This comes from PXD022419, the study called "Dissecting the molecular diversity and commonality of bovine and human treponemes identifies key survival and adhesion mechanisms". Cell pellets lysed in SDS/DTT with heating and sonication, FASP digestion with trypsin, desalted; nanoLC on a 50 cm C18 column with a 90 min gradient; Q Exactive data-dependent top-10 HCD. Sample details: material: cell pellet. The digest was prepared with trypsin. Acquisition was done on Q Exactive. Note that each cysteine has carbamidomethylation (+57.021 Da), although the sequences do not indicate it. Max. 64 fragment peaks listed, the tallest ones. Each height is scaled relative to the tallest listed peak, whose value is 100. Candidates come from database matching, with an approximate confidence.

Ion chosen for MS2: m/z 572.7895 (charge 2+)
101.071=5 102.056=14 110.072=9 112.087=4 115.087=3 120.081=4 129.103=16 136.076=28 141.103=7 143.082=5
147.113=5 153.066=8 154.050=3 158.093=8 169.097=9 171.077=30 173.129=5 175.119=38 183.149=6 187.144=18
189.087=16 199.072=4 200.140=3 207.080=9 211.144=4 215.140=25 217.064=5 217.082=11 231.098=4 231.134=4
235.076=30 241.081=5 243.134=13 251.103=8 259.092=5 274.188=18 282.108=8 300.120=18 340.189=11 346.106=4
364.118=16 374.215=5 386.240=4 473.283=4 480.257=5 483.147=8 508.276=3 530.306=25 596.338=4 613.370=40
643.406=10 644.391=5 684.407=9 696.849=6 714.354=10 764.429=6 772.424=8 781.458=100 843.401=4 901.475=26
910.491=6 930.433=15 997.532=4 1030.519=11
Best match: M[Oxidation]SEPAPLEVR (confidence 99%)
Chemical formula: C48H81N13O17S; Calculated mass: 1143.5594 Da; Matched intensity: 49%; Bonds covered: 7 of 9; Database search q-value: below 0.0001; Observed mass: 1143.564 Da; Residues the ladder does not order: P6-E8
Peak identities:
101.071=5[n/a] 102.056=14[immonium E] 110.072=9[n/a] 112.087=4[immonium R-NH3] 115.087=3[n/a] 120.081=4[n/a] 129.103=16[n/a] 136.076=28[n/a] 141.103=7[n/a] 143.082=5[n/a]
147.113=5[n/a] 153.066=8[n/a] 154.050=3[n/a] 158.093=8[y1-NH3] 169.097=9[n/a] 171.077=30[b2-CH4SO] 173.129=5[n/a] 175.119=38[y1] 183.149=6[n/a] 187.144=18[n/a]
189.087=16[n/a] 199.072=4[n/a] 200.140=3[n/a] 207.080=9[a2] 211.144=4[n/a] 215.140=25[n/a] 217.064=5[b2-H2O] 217.082=11[n/a] 231.098=4[n/a] 231.134=4[n/a]
235.076=30[b2] 241.081=5[n/a] 243.134=13[n/a] 251.103=8[n/a] 259.092=5[n/a] 274.188=18[y2] 282.108=8[n/a] 300.120=18[b3-CH4SO] 340.189=11[int(PLE)] 346.106=4[b3-H2O]
364.118=16[b3] 374.215=5[n/a] 386.240=4[n/a] 473.283=4[n/a] 480.257=5[n/a] 483.147=8[n/a] 508.276=3[int(PAPLE)] 530.306=25[n/a] 596.338=4[y5-NH3] 613.370=40[y5]
643.406=10[n/a] 644.391=5[n/a] 684.407=9[y6] 696.849=6[n/a] 714.354=10[n/a] 764.429=6[y7-NH3] 772.424=8[n/a] 781.458=100[y7] 843.401=4[n/a] 901.475=26[n/a]
910.491=6[n/a] 930.433=15[n/a] 997.532=4[y9] 1030.519=11[n/a]
Apparently also in the isolation window: IEEELGVQAR, charge 2, m/z 572.31; its peaks: 243.134 -> b2, 374.215 -> y3, 473.283 -> y4, 530.306 -> y5, 901.475 -> y8, 1030.519 -> y9